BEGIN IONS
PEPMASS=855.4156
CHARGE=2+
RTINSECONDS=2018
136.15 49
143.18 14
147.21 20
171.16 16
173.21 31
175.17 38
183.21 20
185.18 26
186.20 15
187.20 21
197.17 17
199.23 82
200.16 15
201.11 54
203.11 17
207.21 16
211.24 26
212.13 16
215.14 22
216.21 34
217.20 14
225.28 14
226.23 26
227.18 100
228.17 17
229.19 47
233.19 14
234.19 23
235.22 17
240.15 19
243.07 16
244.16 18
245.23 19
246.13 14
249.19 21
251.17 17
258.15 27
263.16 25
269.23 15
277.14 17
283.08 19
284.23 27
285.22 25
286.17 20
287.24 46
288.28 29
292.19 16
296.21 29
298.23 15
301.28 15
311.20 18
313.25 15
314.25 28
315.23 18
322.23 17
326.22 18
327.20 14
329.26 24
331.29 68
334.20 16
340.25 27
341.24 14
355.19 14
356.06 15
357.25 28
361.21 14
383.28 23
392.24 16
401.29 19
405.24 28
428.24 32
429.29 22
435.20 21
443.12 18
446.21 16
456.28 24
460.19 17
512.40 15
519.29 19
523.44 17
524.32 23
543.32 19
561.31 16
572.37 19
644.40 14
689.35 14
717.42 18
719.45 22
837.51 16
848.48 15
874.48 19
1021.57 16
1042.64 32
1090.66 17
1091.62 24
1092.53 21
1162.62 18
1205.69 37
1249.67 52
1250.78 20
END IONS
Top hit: VEFEDNKEFHLFR
Certainty: 90%
Close rivals: -
Mods: none; Chemical formula: C79H112N20O23; Precursor error: -2.5 ppm; Share of listed intensity explained: 13%; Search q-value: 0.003; Species: Apis mellifera; Observed mass: 1708.817 Da
Assignments:
y1: 175.17
a2: 201.11
b2-H2O: 211.24
b2: 229.19
y2: 322.23
y3: 435.20
y4: 572.37
y5: 719.45
y6: 848.48
y8: 1090.66
y9: 1205.69

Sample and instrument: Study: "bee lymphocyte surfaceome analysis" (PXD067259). Biological source: Apis mellifera. The study maps the cell surface proteome (surfaceome) of honey bee hemocytes to catalogue proteins that mediate immune cell interactions. Hemocytes were shaved with trypsin to release surface peptides, which were analysed by shotgun proteomics alongside transcriptomics. Sample details: material: hemocytes; extract: cell-surface tryptic shaving peptides. The proteins underwent trypsin digestion. MS2 spectra: HCD, acquired on Orbitrap Exploris 240. Fragments were measured at unit resolution, so match them within 0.5 m/z.